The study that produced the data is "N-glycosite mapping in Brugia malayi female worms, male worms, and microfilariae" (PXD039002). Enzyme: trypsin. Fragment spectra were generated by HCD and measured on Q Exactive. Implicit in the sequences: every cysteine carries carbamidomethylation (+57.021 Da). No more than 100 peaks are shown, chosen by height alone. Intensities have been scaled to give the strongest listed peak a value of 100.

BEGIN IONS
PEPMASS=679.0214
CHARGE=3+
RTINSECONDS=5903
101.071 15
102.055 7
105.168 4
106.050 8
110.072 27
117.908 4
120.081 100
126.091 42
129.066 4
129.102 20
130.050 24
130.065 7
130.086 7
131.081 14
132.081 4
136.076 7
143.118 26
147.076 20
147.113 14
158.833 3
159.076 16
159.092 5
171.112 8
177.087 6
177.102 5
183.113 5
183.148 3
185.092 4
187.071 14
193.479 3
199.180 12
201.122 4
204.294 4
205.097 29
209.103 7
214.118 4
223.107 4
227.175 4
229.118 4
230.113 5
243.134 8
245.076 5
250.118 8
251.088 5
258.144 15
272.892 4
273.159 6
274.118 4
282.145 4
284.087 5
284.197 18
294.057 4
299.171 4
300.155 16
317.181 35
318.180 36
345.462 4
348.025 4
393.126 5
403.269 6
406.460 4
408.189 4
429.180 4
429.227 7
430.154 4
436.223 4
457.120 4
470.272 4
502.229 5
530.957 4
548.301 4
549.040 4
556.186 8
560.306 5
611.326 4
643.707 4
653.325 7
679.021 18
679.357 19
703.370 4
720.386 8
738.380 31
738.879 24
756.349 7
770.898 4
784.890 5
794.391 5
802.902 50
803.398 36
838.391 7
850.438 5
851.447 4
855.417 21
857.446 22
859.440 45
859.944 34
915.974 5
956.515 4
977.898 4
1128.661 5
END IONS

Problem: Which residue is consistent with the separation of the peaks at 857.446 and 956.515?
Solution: The observed gap, 99.069, agrees with the residue mass of valine (V), 99.068.

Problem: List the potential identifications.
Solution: FGIIEGLM[+15.9949]TTVHATTATQK [0.99]

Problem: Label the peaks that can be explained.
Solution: {"101.07": "imm(Q)", "102.06": "imm(E)", "110.07": "imm(H)", "120.08": "imm(F)", "129.10": "y1-H2O", "130.09": "y1-NH3", "143.12": "int(GI-CO)", "147.11": "y1", "159.08": "int(EG-CO)", "171.11": "int(GI)", "177.10": "a2", "183.11": "int(TV-H2O)", "187.07": "int(EG)", "199.18": "int(II-CO)", "201.12": "int(TV)", "205.10": "b2", "209.10": "int(HA)", "227.18": "int(II)", "230.11": "int(TQ)", "243.13": "int(IE)", "258.14": "y2-NH3", "282.15": "int(IEG-H2O)", "284.20": "int(GII)", "300.16": "int(IEG)", "318.18": "b3", "429.23": "y8++", "548.30": "y5", "560.31": "b5", "653.33": "y12++", "679.02": "precursor+++", "679.36": "precursor+++ iso1", "720.39": "y7", "738.38": "y14++", "738.88": "y14++ iso1", "770.90": "y15-CH4SO++", "794.39": "y15-NH3++", "802.90": "y15++", "803.40": "y15++ iso1", "850.44": "y16-H2O++", "857.45": "y8", "859.44": "y16++", "859.94": "y16++ iso1", "956.52": "y9"}

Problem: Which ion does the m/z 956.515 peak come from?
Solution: m/z 956.515 is labelled y9, which refers to the last 9 residues (VHATTATQK), charge 1+.

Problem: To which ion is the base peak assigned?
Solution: The signal at m/z 120.081 corresponds to imm(F), namely the immonium ion of phenylalanine.